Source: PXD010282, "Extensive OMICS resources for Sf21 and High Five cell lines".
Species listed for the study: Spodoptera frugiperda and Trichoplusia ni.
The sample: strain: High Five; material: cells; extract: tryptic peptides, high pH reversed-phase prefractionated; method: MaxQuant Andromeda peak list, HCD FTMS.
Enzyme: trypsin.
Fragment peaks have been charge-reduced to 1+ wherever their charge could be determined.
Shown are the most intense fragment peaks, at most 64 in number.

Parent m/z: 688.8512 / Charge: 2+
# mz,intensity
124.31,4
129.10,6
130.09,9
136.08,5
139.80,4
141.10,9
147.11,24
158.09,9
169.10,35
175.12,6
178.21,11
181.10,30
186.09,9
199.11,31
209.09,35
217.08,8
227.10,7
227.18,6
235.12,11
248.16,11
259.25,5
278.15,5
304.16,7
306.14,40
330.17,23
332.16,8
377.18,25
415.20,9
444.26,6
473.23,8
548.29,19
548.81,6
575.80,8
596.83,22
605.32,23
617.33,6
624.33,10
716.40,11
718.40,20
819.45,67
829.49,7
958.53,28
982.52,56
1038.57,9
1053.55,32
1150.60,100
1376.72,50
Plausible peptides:
1. EPPAYTIEEVTK	secure
Mass error: +0.5 ppm | Share of listed intensity explained: 67% | Backbone bonds with an ion: 9 of 11 | Precursor neutral mass: 1375.688 Da | Order not fixed by the main ion series: E8-V10
Peak annotations:
147.11	y1
248.16	y2
605.32	y5
718.40	y6
819.45	y7
982.52	y8
1053.55	y9
1150.60	y10
575.80	y10++
624.33	y11++
227.10	b2
129.10	y1-H2O
130.09	y1-NH3
209.09	b2-H2O
306.14	b3-H2O
377.18	b4-H2O
199.11	a2
141.10	int(PA-CO)
169.10	int(PA)
330.17	int(EVT)
332.16	int(PAY)
473.23	int(TIEE)
136.08	immonium Y